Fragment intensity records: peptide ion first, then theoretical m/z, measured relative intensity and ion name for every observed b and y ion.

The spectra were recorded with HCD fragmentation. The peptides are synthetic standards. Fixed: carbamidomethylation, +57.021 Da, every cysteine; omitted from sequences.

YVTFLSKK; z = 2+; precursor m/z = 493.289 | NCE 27
(147.113 41) y1
(263.139 371) b2
(275.208 22) y2
(311.700 2) y5^2
(362.224 107) y6^2
(364.187 58) b3
(411.758 53) y7^2
(420.237 1) b7^2
(475.324 78) y4
(511.255 8) b4
(622.392 129) y5
(624.339 7) b5
(711.371 5) b6
(723.440 1000) y6
(822.508 92) y7
(839.466 5) b7

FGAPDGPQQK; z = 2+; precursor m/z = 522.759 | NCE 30
(147.113 217) y1
(205.097 562) b2
(275.171 51) y2
(276.134 357) b3
(385.196 1000) y7^2
(420.714 312) y8^2
(557.304 222) y5
(672.331 136) y6
(769.384 846) y7
(897.442 164) y9

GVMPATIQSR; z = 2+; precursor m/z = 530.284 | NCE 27
(157.097 84) b2
(175.119 18) y1
(288.138 39) b3
(386.719 1000) y7^2
(390.210 30) y3
(452.239 355) y8^2
(503.294 55) y4
(604.341 109) y5
(675.378 120) y6
(772.431 826) y7
(903.472 78) y8

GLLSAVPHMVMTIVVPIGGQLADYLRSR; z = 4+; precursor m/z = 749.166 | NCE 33
(171.113 17) b2
(175.119 22) y1
(262.151 6) y2
(284.197 19) b3
(347.703 45) y5^2
(371.229 9) b4
(440.735 6) y7^2
(453.747 8) b9^2
(482.600 152) y13^3
(503.281 17) b10^2
(515.623 17) y14^3
(541.334 7) b6
(568.801 6) b11^2
(589.817 12) y10^2
(618.328 139) y11^2
(619.325 80) b12^2
(674.870 70) y12^2
(675.867 32) b13^2
(694.399 63) y5
(723.397 1000) y13^2
(725.401 13) b14^2
(740.406 13) y20^3
(772.931 189) y14^2
(774.936 7) b15^2
(775.446 11) b8
(786.092 44) y21^3
(809.426 8) y6
(818.443 63) y22^3
(822.465 194) y15^2
(823.462 69) b16^2
(851.466 7) y23^3
(879.007 40) y16^2
(880.004 20) b17^2
(880.464 16) y7
(906.487 15) b9
(911.505 8) b26^3
(929.531 54) y17^2
(995.051 63) y18^2
(1005.555 18) b10
(1044.585 33) y19^2
(1110.106 27) y20^2
(1136.595 14) b11
(1178.628 22) y10
(1178.635 22) y21^2
(1227.161 13) y22^2
(1235.649 13) y11
(1237.643 47) b12
(1350.727 32) b13
(1449.796 25) b14
(1548.864 10) b15

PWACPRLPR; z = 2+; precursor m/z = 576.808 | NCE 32
(175.119 597) y1
(272.172 365) y2
(284.139 1000) b2
(355.176 446) b3
(385.256 170) y3
(399.724 96) y6^2
(435.242 203) y7^2
(515.207 257) b4
(528.282 528) y8^2
(638.410 229) y5
(768.361 227) b6
(798.440 175) y6
(869.477 489) y7
(881.445 187) b7
(978.498 260) b8
(1055.557 139) y8

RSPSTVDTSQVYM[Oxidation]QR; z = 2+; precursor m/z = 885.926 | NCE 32
(175.119 396) y1
(244.140 193) b2
(303.178 77) y2
(529.273 78) b5
(613.276 79) y4
(628.341 74) b6
(743.368 1000) b7
(931.448 83) b9
(1028.483 501) y8
(1059.506 233) b10
(1158.575 289) b11
(1321.638 244) b12
(1614.743 98) y14

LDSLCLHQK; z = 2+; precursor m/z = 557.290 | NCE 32
(147.113 157) y1
(229.118 905) b2
(275.171 283) y2
(316.150 466) b3
(343.176 117) y5^2
(399.718 164) y6^2
(412.230 631) y3
(429.234 35) b4
(443.234 700) y7^2
(484.237 6) b8^2
(500.748 446) y8^2
(525.314 355) y4
(589.265 43) b5
(685.345 1000) y5
(702.349 12) b6
(798.429 284) y6
(839.408 66) b7
(885.461 791) y7
(967.467 33) b8
(1000.488 549) y8

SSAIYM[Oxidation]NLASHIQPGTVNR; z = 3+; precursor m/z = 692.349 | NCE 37
(175.071 126) b2
(175.119 154) y1
(246.108 367) b3
(289.162 47) y2
(322.180 34) y6^2
(359.193 69) b4
(388.230 50) y3
(489.278 32) y4
(511.281 85) y9^2
(546.299 82) y5
(554.797 55) y10^2
(590.315 71) y11^2
(643.352 1000) y6
(646.857 59) y12^2
(703.879 87) y13^2
(771.411 411) y7
(777.396 60) y14^2
(858.928 96) y15^2
(884.495 310) y8
(1021.554 181) y9
(1108.586 248) y10
(1179.623 198) y11
(1292.707 26) y12
(1406.750 49) y13

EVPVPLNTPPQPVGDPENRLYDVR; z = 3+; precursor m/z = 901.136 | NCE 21
(229.118 126) b2
(274.187 291) y2
(326.171 158) b3
(425.239 231) b4
(581.304 161) y9^2
(765.389 34) y13^2
(850.467 45) b8
(877.945 50) y15^2
(926.471 489) y16^2
(976.995 103) y17^2
(1034.016 170) y18^2
(1139.085 1000) y20^2
(1161.601 44) y9
(1188.619 55) y21^2
(1237.145 203) y22^2

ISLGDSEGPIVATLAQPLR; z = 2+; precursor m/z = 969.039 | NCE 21
(175.119 119) y1
(201.123 48) b2
(371.229 33) b4
(385.256 782) y3
(486.256 165) b5
(513.314 284) y4
(584.352 294) y5
(697.436 117) y6
(702.330 254) b7
(726.414 55) y14^2
(759.352 196) b8
(798.483 273) y7
(812.439 116) y16^2
(868.981 323) y17^2
(869.520 1000) y8
(912.497 104) y18^2
(968.589 256) y9
(1068.557 262) b11
(1139.594 154) b12
(1178.726 367) y11
(1235.747 562) y12
(1240.642 73) b13
(1353.726 78) b14
(1364.790 148) y13
(1424.763 64) b15
(1451.822 110) y14
(1552.822 170) b16
(1623.870 50) y16

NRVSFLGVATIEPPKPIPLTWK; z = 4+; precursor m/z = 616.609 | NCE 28
(147.113 173) y1
(333.192 104) y2
(387.716 162) b7^2
(457.252 90) b4
(472.769 74) b9^2
(588.861 437) y10^2
(604.320 454) b5
(644.377 259) y5
(653.382 156) y11^2
(709.924 245) y12^2
(717.404 293) b6
(760.448 626) y13^2
(774.426 844) b7
(795.966 1000) y14^2
(845.501 192) y15^2
(874.011 310) y16^2
(1176.714 122) y10

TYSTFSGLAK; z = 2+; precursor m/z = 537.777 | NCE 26
(147.113 24) y1
(218.150 34) y2
(265.118 502) b2
(311.682 3) y6^2
(331.234 9) y3
(352.150 57) b3
(362.205 2) y7^2
(388.255 27) y4
(405.721 8) y8^2
(453.198 4) b4
(475.287 70) y5
(487.253 28) y9^2
(600.266 1) b5
(622.356 106) y6
(687.298 1) b6
(723.404 134) y7
(810.436 1000) y8
(857.404 1) b8
(928.441 1) b9
(973.499 26) y9

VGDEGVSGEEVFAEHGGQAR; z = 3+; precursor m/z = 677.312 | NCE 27
(157.097 50) b2
(175.119 12) y1
(246.156 6) y2
(272.124 135) b3
(313.162 23) y6^2
(374.215 3) y3
(377.683 5) y7^2
(401.167 94) b4
(413.202 18) y8^2
(458.188 88) b5
(486.736 44) y9^2
(488.258 71) y5
(536.270 32) y10^2
(557.257 76) b6
(600.791 49) y11^2
(625.316 85) y6
(644.289 25) b7
(665.313 44) y12^2
(693.823 275) y13^2
(701.310 5) b8
(737.339 1000) y14^2
(754.359 52) y7
(771.839 5) b15^2
(786.874 148) y15^2
(815.384 450) y16^2
(825.396 69) y8
(830.353 6) b9
(879.906 105) y17^2
(928.408 7) b19^2
(937.419 79) y18^2
(959.395 11) b10
(965.930 206) y19^2
(972.465 81) y9
(1058.464 10) b11
(1071.533 16) y10
(1200.576 13) y11
(1386.640 5) y13
(1473.672 8) y14

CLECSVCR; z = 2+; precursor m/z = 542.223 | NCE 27
(175.119 52) y1
(274.122 311) b2
(335.150 104) y2
(341.144 23) y5^2
(403.165 172) b3
(405.665 20) y6^2
(434.218 60) y3
(462.207 22) y7^2
(521.250 199) y4
(563.195 22) b4
(650.227 4) b5
(681.281 469) y5
(749.296 3) b6
(810.323 1000) y6
(909.326 3) b7
(923.407 92) y7